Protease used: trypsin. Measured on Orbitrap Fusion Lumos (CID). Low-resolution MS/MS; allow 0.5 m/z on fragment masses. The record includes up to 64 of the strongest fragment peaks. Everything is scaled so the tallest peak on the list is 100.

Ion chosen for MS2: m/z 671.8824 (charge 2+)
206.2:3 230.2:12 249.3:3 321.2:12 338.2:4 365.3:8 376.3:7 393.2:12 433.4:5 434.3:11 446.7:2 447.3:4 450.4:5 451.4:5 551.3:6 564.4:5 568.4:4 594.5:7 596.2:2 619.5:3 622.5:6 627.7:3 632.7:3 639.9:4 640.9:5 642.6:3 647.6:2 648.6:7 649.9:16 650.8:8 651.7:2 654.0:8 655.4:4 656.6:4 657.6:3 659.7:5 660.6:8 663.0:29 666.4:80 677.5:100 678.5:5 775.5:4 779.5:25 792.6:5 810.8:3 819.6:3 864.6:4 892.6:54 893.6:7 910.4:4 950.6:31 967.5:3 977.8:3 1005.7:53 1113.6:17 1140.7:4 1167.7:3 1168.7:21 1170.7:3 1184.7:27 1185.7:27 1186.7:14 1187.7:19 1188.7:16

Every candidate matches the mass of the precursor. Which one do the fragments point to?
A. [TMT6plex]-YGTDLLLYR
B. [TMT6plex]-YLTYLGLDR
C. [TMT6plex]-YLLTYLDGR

[TMT6plex]-YGTDLLLYR (A). Matched b and y ion counts: 15 for A, 4 for B and 5 for C.

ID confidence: 99%
Fragment annotation:
321.2: y2-NH3+
338.2: y2+
365.3: a1+
393.2: b1+
433.4: y3-H2O+
434.3: y3-NH3+
447.3: y7++
450.4: b2+
451.4: y3+
551.3: b3+
564.4: y4+
660.6: y5-NH3+
663.0: p-H2O++
666.4: b4+
677.5: y5+
678.5: y5+ isotope
775.5: y6-NH3+
779.5: b5+
792.6: y6+
864.6: a6+
892.6: b6+
950.6: y8+
1005.7: b7+
1140.7: a8+
1168.7: b8+